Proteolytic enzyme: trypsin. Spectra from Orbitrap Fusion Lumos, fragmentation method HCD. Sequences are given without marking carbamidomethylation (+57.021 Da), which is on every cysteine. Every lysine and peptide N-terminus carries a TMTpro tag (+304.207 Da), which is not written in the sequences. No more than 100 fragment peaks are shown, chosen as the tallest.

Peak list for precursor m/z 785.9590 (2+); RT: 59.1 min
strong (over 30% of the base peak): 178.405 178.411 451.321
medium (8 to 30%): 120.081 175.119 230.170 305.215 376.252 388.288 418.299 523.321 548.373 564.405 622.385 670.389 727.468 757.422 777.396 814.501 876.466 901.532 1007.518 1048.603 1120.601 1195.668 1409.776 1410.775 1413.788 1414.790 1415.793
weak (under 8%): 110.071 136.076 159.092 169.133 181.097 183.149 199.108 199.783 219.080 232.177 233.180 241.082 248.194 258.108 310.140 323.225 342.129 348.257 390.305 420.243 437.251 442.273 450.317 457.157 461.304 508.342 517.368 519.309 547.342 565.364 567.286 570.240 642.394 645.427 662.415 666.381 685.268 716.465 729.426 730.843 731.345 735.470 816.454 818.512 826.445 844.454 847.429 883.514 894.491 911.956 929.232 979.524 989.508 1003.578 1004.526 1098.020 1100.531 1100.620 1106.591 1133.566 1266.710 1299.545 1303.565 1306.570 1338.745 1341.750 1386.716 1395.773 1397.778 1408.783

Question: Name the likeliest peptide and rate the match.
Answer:
1. AFFSSYLK (prob. 0.99)

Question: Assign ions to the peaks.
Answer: 451.321 -> y1 | 564.405 -> y2 | 727.468 -> y3 | 814.501 -> y4 | 901.532 -> y5 | 1048.603 -> y6 | 1195.668 -> y7 | 376.252 -> b1 | 523.321 -> b2 | 670.389 -> b3 | 757.422 -> b4 | 844.454 -> b5 | 1007.518 -> b6 | 1120.601 -> b7 | 883.514 -> y5-H2O | 826.445 -> b5-H2O | 989.508 -> b6-H2O | 348.257 -> a1 | 642.394 -> a3 | 729.426 -> a4 | 816.454 -> a5 | 979.524 -> a6 | 120.081 -> imm(F) | 136.076 -> imm(Y) | 305.215 -> intact tag